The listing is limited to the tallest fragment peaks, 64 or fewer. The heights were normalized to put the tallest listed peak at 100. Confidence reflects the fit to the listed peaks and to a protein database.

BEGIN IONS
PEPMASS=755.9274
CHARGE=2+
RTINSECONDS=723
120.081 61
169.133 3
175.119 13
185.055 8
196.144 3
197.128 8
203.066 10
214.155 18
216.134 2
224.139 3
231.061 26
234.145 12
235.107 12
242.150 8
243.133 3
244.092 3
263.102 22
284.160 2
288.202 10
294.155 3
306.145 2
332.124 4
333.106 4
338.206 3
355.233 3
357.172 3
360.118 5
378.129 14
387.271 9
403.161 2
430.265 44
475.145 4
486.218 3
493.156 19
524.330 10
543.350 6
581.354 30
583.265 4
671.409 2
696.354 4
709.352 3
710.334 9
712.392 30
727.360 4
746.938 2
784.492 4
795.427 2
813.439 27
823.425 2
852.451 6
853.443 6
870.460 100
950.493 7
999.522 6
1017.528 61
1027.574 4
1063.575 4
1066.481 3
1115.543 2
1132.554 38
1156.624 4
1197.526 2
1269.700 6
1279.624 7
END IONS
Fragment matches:
y4 430.265
a2 214.155
y2 234.145
b6-NH3 710.334
b2 242.150
b8-H2O 950.493
y5 543.350
y11 1269.700
b6 727.360
y7 784.492
y9 1027.574
y10 1156.624
b9-H2O 1063.575
b3-NH3 338.206
b2-H2O 224.139
b6-H2O 709.352
int. LENE 486.218
b3 355.233
y6 671.409
y2-H2O 216.134
int. PVS 284.160
b7-NH3 823.425
Best hit: QILENELQIPVSK
Reliability: firm
Theoretical neutral mass: 1509.8403 Da | Mass error: -0.0 ppm | Explained intensity: 21% | Backbone bonds with an ion: 8 of 12 | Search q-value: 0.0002 | Neutral mass: 1509.840 Da | Order not fixed by the main ion series: Q1-I2, N5-E6, P10-V11, S12-K13

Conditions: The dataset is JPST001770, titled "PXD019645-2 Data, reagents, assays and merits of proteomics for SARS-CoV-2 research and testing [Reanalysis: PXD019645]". Digestion enzyme: trypsin. Spectrometer: Orbitrap Fusion Lumos.